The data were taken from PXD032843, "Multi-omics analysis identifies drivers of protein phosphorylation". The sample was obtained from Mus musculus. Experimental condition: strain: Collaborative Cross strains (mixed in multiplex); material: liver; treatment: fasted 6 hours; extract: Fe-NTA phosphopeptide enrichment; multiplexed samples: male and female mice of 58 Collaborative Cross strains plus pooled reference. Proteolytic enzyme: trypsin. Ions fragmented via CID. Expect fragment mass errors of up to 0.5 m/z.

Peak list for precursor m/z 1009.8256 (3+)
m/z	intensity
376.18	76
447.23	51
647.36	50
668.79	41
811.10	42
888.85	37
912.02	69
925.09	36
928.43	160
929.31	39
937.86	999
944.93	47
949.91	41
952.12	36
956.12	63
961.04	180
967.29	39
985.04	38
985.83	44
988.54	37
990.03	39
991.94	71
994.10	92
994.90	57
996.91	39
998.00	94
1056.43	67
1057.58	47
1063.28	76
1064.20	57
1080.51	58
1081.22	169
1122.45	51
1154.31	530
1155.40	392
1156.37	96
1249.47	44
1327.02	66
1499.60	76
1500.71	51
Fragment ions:
928.43 → y_16-98^2
376.18 → y_1
1056.43 → b_8-18
447.23 → y_2
647.36 → y_4
1057.58 → b_8-18 13C
985.04 → y_17-98^2
Likeliest peptide: [+229.1629]-QAQSSTEIPLQAES[+79.9663]GQGTEEEAAK[+229.1629]
P(correct): 40%
Other candidates: [+229.1629]-QAQS[+79.9663]STEIPLQAESGQGTEEEAAK[+229.1629], 15%; [+229.1629]-QAQSS[+79.9663]TEIPLQAESGQGTEEEAAK[+229.1629], 15%; [+229.1629]-QAQSSTEIPLQAESGQGT[+79.9663]EEEAAK[+229.1629], 10%
The peaks do not settle the modification site.
From protein: A-kinase anchor protein 12 (Akap12, Q9WTQ5) | Position in protein: 231-254 | Taxon: Mus musculus | Precursor neutral mass: 3026.455 Da